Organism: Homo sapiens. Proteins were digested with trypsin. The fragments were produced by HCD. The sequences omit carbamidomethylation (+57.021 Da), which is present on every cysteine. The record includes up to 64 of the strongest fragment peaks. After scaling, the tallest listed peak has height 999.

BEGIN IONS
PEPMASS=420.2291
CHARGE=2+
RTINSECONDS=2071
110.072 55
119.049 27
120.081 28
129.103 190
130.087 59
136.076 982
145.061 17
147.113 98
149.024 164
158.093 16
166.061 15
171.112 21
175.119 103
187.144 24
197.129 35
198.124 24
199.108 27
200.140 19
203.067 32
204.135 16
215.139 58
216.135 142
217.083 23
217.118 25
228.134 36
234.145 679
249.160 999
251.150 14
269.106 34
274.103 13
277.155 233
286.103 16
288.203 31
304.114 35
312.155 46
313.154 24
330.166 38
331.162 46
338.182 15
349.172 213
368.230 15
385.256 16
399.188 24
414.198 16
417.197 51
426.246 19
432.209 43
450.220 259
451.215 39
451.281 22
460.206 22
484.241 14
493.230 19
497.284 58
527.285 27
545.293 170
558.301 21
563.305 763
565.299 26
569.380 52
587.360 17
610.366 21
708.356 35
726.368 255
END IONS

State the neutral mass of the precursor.
838.444 Da = 2 × (m/z − 1.00728).

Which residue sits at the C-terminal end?
K = lysine.

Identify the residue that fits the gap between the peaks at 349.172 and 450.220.
Difference 101.048, in line with threonine (T) (residue mass 101.048).

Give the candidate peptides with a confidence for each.
  LYLTN[Deamidated]SK, 99%

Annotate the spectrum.
y1	147.113
y2	234.145
y3	349.172
y4	450.220
y5	563.305
y6	726.368
b2	277.155
y1-H2O	129.103
y1-NH3	130.087
y2-H2O	216.135
y2-NH3	217.118
y3-H2O	331.162
y4-H2O	432.209
y5-H2O	545.293
y6-H2O	708.356
a2	249.160
int LT-CO	187.144
int LT-H2O	197.129
int N[Deamidated]S	203.067
int LT	215.139
int TN[Deamidated]	217.083
int TN[Deamidated]S-H2O	286.103
int TN[Deamidated]S	304.114
int LTN[Deamidated]-H2O	312.155
int LTN[Deamidated]	330.166
int LTN[Deamidated]S	417.197
int YLTN[Deamidated]	493.230
immonium Y	136.076

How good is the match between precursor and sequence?
The m/z should be 420.2291 in theory, so the error is 0.0 ppm.

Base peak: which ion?
The peak at m/z 249.160 is a2: the first 2 residues (LY), charge 1+, minus CO.

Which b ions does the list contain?
b2.

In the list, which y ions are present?
y1, y2, y3, y4, y5 and y6.